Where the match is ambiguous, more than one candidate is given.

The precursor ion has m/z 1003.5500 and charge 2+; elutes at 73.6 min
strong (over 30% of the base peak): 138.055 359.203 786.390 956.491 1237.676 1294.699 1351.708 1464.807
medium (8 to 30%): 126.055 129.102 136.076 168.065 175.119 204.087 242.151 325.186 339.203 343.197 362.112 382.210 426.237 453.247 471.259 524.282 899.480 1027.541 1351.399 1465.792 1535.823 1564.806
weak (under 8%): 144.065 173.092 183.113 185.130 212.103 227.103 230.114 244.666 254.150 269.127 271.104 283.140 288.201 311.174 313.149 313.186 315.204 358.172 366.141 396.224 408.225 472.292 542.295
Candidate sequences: {"ALGASAALGGPIAGLGPC(cam)LPSR": "99%"}
Elemental formula: C87H148N26O26S | Calculated mass: 2005.0779 Da | Intensity explained: 63% | Bonds covered: 15 of 21 | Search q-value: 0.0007
Interpreted peaks: y1 175.119 | y3 359.203 | y4 472.292 | y7 786.390 | y8 899.480 | y9 956.491 | y10 1027.541 | y12 1237.676 | y13 1294.699 | y14 1351.708 | y15 1464.807 | y16 1535.823 | b2 185.130 | b3 242.151 | b4 313.186 | b6 471.259 | b7 542.295 | b5-H2O 382.210 | b6-H2O 453.247 | b7-H2O 524.282 | internal GGP 212.103 | internal ASA 230.114 | internal LGGP 325.186 | internal GPIA 339.203 | internal SAAL 343.197

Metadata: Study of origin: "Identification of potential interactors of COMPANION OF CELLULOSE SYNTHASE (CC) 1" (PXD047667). Species of origin: Arabidopsis thaliana. Sample conditions: material: seedlings; time: 10 days growth; medium: liquid half-strength Murashige and Skoog with 1% sucrose; extract: microsomal fraction, anti-GFP immunoprecipitation. Peptides were generated by digestion with trypsin. Fragmentation: HCD; instrument: Q Exactive HF.